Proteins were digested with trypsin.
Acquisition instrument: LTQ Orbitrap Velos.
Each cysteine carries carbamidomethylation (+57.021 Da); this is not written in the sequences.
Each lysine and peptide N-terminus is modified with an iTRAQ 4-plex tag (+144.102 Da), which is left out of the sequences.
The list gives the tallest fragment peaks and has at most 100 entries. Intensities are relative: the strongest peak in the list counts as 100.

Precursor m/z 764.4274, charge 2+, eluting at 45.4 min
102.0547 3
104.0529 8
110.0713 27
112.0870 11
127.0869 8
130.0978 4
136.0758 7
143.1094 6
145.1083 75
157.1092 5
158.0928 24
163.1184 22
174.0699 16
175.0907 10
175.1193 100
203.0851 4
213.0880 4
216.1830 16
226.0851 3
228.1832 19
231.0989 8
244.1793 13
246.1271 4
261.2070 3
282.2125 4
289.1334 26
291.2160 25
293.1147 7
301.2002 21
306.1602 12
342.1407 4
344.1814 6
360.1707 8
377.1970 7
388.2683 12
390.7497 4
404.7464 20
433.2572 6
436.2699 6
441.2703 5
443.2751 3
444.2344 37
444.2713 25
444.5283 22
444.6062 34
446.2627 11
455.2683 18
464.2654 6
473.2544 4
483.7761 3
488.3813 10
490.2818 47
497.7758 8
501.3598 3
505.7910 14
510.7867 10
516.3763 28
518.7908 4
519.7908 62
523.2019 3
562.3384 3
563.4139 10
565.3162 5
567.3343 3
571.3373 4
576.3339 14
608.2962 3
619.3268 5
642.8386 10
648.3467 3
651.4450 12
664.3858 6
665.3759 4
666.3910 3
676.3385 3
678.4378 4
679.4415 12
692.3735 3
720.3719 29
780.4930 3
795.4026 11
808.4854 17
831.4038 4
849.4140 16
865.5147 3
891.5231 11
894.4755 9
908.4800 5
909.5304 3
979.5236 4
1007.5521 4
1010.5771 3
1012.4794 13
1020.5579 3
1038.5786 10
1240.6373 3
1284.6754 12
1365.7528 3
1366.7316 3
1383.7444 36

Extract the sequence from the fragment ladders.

The neutral mass calculated from the precursor m/z 764.4274 and charge 2+ is 1526.840 Da.

y series read C-terminus first; origin at water plus a proton (19.018):
y1 175.1193: +156.1015 = R
y2 306.1602: +131.0409 = M
y3 377.1970: +71.0368 = A
y4 490.2818: +113.0848 = L/I
y5 619.3268: +129.0450 = E
y6 720.3719: +101.0451 = T
y7 849.4140: +129.0421 = E
y8 1012.4794: +163.0654 = Y
y9 1284.6754: +272.1960 = K(+144.10)
Last y -> MH+ (whole peptide): 243.17 = V with the terminal +144.10

Reading from the N-terminal end, the b series starts at a proton (1.007):
b1 244.1793: +243.1720 = V with the terminal +144.10
b2 516.3763: +272.1970 = K(+144.10)
b3 679.4415: +163.0652 = Y
b4 808.4854: +129.0439 = E
b5 909.5304: +101.0450 = T
b6 1038.5786: +129.0482 = E

Record: peptide VKYETELAMR, matched; mass 1526.837 Da, calculated. Note that the steps do not separate L from I.

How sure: very strong
Explained peaks: 102.0547 -> Imm-E, 104.0529 -> Imm-M, 112.0870 -> Imm-R-NH3, 136.0758 -> Imm-Y, 145.1083 -> tag ion, 157.1092 -> y1-H2O, 158.0928 -> y1-NH3, 175.0907 -> AM-CO internal, 175.1193 -> y1, 203.0851 -> AM internal, 213.0880 -> ET-H2O internal, 216.1830 -> a1, 231.0989 -> ET internal, 244.1793 -> b1, 289.1334 -> y2-NH3, 293.1147 -> YE internal, 306.1602 -> y2, 344.1814 -> TEL internal, 360.1707 -> y3-NH3, 377.1970 -> y3, 436.2699 -> KY internal, 446.2627 -> b5-H2O²⁺, 455.2683 -> b5²⁺, 473.2544 -> y4-NH3, 488.3813 -> a2, 490.2818 -> y4, 510.7867 -> b6-H2O²⁺, 516.3763 -> b2, 519.7908 -> b6²⁺, 523.2019 -> YETE internal, 565.3162 -> KYE internal, 576.3339 -> b7²⁺, 619.3268 -> y5, 642.8386 -> y9²⁺, 651.4450 -> a3, 679.4415 -> b3, 720.3719 -> y6, 780.4930 -> a4, 808.4854 -> b4, 831.4038 -> y7-H2O, 849.4140 -> y7, 891.5231 -> b5-H2O, 909.5304 -> b5, 1010.5771 -> a6, 1012.4794 -> y8, 1020.5579 -> b6-H2O, 1038.5786 -> b6, 1284.6754 -> y9